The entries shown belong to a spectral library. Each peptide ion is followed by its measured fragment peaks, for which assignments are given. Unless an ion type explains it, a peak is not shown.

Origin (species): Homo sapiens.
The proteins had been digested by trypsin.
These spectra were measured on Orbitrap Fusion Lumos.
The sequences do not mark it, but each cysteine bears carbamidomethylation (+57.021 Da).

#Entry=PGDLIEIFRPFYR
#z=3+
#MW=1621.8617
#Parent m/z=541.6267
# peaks
136.075 : 7 [Imm-Y]; 155.081 : 8 [b2]; 175.119 : 9 [y1]; 270.108 : 21 [b3]; 342.202 : 17 [int(DLI)]; 564.305 : 10 [y8++];
582.302 : 11 [y4]; 620.844 : 24 [y9++]; 677.382 : 19 [y10++]; 734.902 : 34 [y11++]; 763.410 : 100 [y12++]
Reliability: 99%